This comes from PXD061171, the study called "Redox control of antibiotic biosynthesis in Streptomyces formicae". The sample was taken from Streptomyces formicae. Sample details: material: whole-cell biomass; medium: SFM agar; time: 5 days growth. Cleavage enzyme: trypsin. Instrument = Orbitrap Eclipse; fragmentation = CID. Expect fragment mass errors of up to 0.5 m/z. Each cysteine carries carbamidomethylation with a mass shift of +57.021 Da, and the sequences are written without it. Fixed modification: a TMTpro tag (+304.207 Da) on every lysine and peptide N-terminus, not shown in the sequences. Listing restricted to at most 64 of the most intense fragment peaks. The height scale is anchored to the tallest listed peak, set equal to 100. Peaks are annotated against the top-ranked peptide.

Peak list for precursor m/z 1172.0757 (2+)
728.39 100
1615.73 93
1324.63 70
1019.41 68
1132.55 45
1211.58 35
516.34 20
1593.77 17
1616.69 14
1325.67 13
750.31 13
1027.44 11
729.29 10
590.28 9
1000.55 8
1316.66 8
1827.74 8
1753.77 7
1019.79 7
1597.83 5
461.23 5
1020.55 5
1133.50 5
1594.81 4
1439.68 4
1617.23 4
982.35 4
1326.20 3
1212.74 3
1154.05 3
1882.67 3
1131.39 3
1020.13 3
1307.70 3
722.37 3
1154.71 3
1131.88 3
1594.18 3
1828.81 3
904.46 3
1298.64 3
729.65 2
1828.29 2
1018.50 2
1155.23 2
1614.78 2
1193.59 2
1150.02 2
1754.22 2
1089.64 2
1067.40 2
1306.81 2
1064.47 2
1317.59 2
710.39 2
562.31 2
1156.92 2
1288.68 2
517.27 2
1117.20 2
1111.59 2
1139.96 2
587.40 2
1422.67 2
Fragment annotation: 461.23 (b(2)), 516.34 (y(4)), 517.27 (y(4) isotope), 562.31 (a(3)), 590.28 (b(3)), 710.39 (y(6)-H2O), 722.37 (a(4)), 728.39 (y(6)), 729.29 (y(6) isotope), 750.31 (b(4)), 904.46 (b(6)), 1019.41 (b(7)), 1027.44 (y(9)), 1132.55 (b(8)), 1133.50 (b(8) isotope), 1193.59 (y(11)-H2O), 1211.58 (y(11)), 1212.74 (y(11) isotope), 1298.64 (b(10)-H2O), 1307.70 (y(12)-NH3), 1316.66 (b(10)), 1317.59 (b(10) isotope), 1324.63 (y(12)), 1325.67 (y(12) isotope), 1422.67 (y(13)-NH3), 1439.68 (y(13)), 1593.77 (y(15)), 1597.83 (b(13)-H2O), 1615.73 (b(13)), 1616.69 (b(13) isotope), 1753.77 (y(16)), 1827.74 (b(15))
Peptide candidates:
  GVECPGDLPSPSDPDLVER (prob. 99%)
Precursor error: -0.7 ppm; Matched intensity: 86%; From protein: Quinolinate synthase (nadA, A0A291Q6P4); Measured neutral mass: 2342.137 Da